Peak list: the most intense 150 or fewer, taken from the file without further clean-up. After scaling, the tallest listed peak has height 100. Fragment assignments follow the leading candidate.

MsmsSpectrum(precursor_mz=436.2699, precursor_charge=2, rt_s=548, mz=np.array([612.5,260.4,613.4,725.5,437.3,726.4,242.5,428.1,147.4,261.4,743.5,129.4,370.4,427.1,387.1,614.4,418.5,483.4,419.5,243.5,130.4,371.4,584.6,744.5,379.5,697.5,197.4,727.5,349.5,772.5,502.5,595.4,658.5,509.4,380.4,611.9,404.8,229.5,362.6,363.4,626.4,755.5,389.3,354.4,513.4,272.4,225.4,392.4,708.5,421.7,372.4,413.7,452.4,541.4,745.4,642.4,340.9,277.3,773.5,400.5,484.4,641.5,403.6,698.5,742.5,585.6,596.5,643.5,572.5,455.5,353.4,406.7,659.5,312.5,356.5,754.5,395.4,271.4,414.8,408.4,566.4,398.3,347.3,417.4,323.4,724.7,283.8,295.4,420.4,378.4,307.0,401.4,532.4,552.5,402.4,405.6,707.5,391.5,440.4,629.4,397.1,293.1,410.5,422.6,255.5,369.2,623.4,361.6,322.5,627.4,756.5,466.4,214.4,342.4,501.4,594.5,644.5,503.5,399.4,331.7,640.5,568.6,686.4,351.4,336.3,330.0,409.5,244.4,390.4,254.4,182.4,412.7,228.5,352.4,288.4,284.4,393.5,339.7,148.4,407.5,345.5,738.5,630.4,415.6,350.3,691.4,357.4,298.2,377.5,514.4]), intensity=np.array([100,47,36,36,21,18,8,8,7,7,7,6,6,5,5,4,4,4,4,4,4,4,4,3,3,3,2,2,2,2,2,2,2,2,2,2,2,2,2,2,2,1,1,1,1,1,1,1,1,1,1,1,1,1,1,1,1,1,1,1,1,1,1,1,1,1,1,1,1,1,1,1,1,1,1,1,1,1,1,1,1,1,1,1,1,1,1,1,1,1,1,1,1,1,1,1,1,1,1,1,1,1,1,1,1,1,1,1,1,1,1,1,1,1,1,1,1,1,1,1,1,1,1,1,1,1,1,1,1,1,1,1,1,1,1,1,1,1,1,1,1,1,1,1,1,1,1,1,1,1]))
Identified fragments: [(612.5, "b(5)"), (260.4, "y(2)"), (613.4, "b(5) iso1"), (725.5, "b(6)"), (726.4, "b(6) iso1"), (147.4, "y(1)"), (370.4, "b(3)"), (387.1, "y(6) 2+"), (483.4, "b(4)"), (584.6, "a(5)"), (697.5, "a(6)"), (772.5, "y(6)"), (502.5, "y(4)"), (595.4, "b(5)-NH3"), (773.5, "y(6) iso1"), (484.4, "b(4) iso1"), (596.5, "b(5)-NH3 iso1"), (503.5, "y(4) iso1")]
Peptide call: VNRIELK - 99%
PTMs: none
Calculated mass: 870.5287 Da
Explained intensity: 58%
Precursor neutral mass: 870.525 Da
Residues the ladder does not order: N2-R3

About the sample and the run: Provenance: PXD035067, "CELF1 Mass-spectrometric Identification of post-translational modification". Species of origin: Homo sapiens. The study asks how phosphorylation controls the stability of the RNA-binding protein CELF1 during epithelial-to-mesenchymal transition of breast epithelial cells. GFP-tagged CELF1 was expressed in MCF-10A cells treated with TGF-beta and the proteasome inhibitor MG-132, pulled down with GFP-trap, gel-purified and digested separately with trypsin or chymotrypsin to map post-translational modification sites. Recorded for this sample: strain: MCF-10A; material: cells, GFP-CELF1 immunoprecipitate gel band; genotype: overexpression of GFP-tagged wild-type CELF1; extract: chymotrypsin digest. Proteolysis was carried out with chymotrypsin. Run on Orbitrap Fusion Lumos, fragmented with CID. Fragment tolerance: 0.5 m/z.